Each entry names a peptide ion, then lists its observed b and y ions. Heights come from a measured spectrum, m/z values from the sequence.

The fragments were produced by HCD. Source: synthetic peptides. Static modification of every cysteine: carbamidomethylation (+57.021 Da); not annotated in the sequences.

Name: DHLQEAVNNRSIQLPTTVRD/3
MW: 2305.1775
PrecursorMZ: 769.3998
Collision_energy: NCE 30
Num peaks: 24
134.045 2 y1
253.093 100 b2
344.685 2 y6²⁺
366.177 38 b3
494.236 10 b4
623.278 6 b5
632.805 2 b11²⁺
643.365 1 y11²⁺
688.362 15 y6
689.347 6 b12²⁺
694.315 4 b6
700.386 3 y12²⁺
753.376 6 b13²⁺
757.408 11 y13²⁺
793.384 2 b7
801.446 5 y7
806.942 10 y14²⁺
809.918 3 b14²⁺
842.460 26 y15²⁺
906.982 30 y16²⁺
929.505 4 y8
971.011 61 y17²⁺
1027.553 58 y18²⁺
1129.621 3 y10

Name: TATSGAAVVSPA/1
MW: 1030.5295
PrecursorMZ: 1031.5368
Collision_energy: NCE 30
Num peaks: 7
187.108 25 y2
274.140 18 y3
489.230 42 b6
560.267 92 b7
659.336 100 b8
758.404 24 y9
845.436 15 b10

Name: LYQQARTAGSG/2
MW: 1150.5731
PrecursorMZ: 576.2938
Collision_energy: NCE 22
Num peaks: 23
163.071 15 y2
220.093 22 y3
277.155 54 b2
291.130 6 y4
392.178 14 y5
405.213 34 b3
431.233 2 b7²⁺
438.220 100 y9²⁺
466.751 15 b8²⁺
495.262 19 b9²⁺
519.752 34 y10²⁺
533.272 12 b4
538.778 38 b10²⁺
548.279 29 y6
604.309 12 b5
619.316 41 y7
747.374 64 y8
760.410 11 b6
861.458 8 b7
875.433 77 y9
932.495 29 b8
989.516 11 b9
1038.496 8 y10

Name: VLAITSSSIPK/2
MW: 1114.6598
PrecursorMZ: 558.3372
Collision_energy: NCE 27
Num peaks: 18
147.113 4 y1
213.160 96 b2
244.166 36 y2
284.197 66 b3
357.250 3 y3
360.200 1 y7²⁺
397.281 8 b4
416.742 3 y8²⁺
444.282 3 y4
452.261 2 y9²⁺
498.329 3 b5
508.803 4 y10²⁺
531.314 6 y5
618.346 19 y6
719.393 68 y7
832.477 33 y8
903.515 100 y9
1016.599 7 y10

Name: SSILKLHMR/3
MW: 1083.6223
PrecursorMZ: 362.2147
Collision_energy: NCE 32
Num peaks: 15
175.071 14 b2
175.119 25 y1
222.113 8 y3²⁺
278.655 5 y4²⁺
288.155 1 b3
306.159 18 y2
342.702 30 y5²⁺
390.242 2 b7²⁺
399.244 31 y6²⁺
443.218 50 y3
455.786 4 y7²⁺
499.302 3 y8²⁺
556.302 100 y4
684.397 55 y5
797.481 30 y6

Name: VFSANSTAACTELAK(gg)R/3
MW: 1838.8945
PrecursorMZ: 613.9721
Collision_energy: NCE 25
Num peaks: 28
175.119 9 y1
247.144 30 b2
301.193 1 y4²⁺
334.176 5 b3
416.238 3 y6²⁺
417.257 8 y2
488.294 21 y3
496.253 6 y7²⁺
519.256 1 b5
531.772 7 y8²⁺
567.290 4 y9²⁺
601.378 21 y4
617.814 7 y10²⁺
661.330 16 y11²⁺
718.352 23 y12²⁺
730.421 14 y5
753.870 16 y13²⁺
778.373 3 b8
797.386 100 y14²⁺
831.468 20 y6
849.410 3 b9
870.920 24 y15²⁺
991.499 14 y7
1062.536 17 y8
1133.573 10 y9
1234.621 3 y10
1239.531 2 b12
1321.653 2 y11

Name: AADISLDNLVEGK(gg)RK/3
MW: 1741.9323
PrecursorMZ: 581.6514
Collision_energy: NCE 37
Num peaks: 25
143.081 76 b2
147.113 6 y1
258.108 100 b3
301.690 2 y4²⁺
303.214 10 y2
366.212 3 y5²⁺
415.746 10 y6²⁺
458.225 2 b5
472.288 9 y7²⁺
529.309 32 y8²⁺
545.352 6 y3
586.823 34 y9²⁺
602.373 69 y4
643.365 27 y10²⁺
686.881 68 y11²⁺
731.416 99 y5
743.423 13 y12²⁺
800.936 11 y13²⁺
830.484 96 y6
836.455 3 y14²⁺
943.568 24 y7
1057.611 26 y8
1172.638 37 y9
1285.722 6 y10
1372.754 12 y11

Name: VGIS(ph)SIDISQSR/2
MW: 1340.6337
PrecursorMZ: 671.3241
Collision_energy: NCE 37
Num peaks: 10
157.097 16 b2
175.119 35 y1
262.151 12 y2
270.181 7 b3
390.210 10 y3
477.242 63 y4
590.326 79 y5
705.353 100 y6
818.437 23 y7
905.469 6 y8

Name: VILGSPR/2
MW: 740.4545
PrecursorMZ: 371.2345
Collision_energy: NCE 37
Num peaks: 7
175.119 14 y1
213.160 12 b2
272.172 13 y2
359.204 4 y3
416.225 42 y4
529.309 100 y5
642.393 10 y6

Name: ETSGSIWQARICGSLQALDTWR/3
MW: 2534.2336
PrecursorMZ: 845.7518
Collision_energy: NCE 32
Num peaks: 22
175.119 13 y1
231.098 7 b2
361.198 3 y2
462.246 38 y3
577.273 9 y4
690.357 11 y5
761.394 23 y6
788.407 8 y13²⁺
823.925 30 y14²⁺
887.954 36 y15²⁺
889.453 15 y7
980.994 100 y16²⁺
1002.537 6 y8
1037.536 29 y17²⁺
1081.052 15 y18²⁺
1089.569 4 y9
1109.563 22 y19²⁺
1146.590 8 y10
1153.079 50 y20²⁺
1203.603 4 y21²⁺
1306.621 7 y11
1419.705 5 y12

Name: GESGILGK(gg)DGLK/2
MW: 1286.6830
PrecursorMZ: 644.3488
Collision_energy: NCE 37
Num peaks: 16
147.113 13 y1
187.071 35 b2
260.197 3 y2
274.103 7 b3
317.218 24 y3
331.125 17 b4
422.748 4 y7²⁺
432.245 27 y4
444.209 6 b5
557.293 6 b6
674.383 20 y5
731.405 100 y6
844.489 90 y7
957.573 10 y8
1014.594 13 y9
1101.626 14 y10

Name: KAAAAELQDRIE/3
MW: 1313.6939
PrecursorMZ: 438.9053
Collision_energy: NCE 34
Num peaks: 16
148.060 25 y1
200.139 4 b2
261.145 7 y2
271.176 12 b3
271.650 2 b6²⁺
330.669 4 y5²⁺
342.214 34 b4
387.211 3 y6²⁺
413.251 62 b5
417.246 36 y3
527.786 12 b10²⁺
532.273 98 y4
542.293 98 b6
655.377 11 b7
660.331 100 y5
773.415 16 y6